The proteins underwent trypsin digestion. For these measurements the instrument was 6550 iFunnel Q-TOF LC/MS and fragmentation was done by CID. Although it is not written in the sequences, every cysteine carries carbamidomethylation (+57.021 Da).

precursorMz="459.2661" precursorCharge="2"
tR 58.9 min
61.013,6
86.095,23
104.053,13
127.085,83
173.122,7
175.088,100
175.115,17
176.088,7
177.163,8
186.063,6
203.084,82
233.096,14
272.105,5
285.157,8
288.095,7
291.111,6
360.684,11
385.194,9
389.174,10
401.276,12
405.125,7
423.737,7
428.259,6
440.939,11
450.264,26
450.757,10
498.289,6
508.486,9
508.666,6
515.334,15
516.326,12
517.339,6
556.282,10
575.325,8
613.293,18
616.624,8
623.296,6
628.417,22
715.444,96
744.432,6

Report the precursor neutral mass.
916.518 Da, i.e. (m/z − 1.00728) × 2.

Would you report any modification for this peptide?
No reportable modification.

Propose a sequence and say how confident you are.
{"AMSLNLLR": 0.98}

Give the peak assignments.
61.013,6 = ?
86.095,23 = immonium L/I
104.053,13 = immonium M
127.085,83 = ?
173.122,7 = ?
175.088,100 = a2
175.115,17 = y1
176.088,7 = ?
177.163,8 = ?
186.063,6 = ?
203.084,82 = b2
233.096,14 = ?
272.105,5 = b3-H2O
285.157,8 = ?
288.095,7 = ?
291.111,6 = ?
360.684,11 = ?
385.194,9 = b4-H2O
389.174,10 = ?
401.276,12 = ?
405.125,7 = ?
423.737,7 = ?
428.259,6 = ?
440.939,11 = ?
450.264,26 = p-H2O^2
450.757,10 = p-NH3^2
498.289,6 = ?
508.486,9 = ?
508.666,6 = ?
515.334,15 = y4
516.326,12 = ?
517.339,6 = ?
556.282,10 = ?
575.325,8 = ?
613.293,18 = b6-NH3
616.624,8 = ?
623.296,6 = ?
628.417,22 = y5
715.444,96 = y6
744.432,6 = ?

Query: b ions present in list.
b2.

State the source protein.
Putative oxidoreductase (L484_027144, W9S144, Morus notabilis), residues 14 to 21.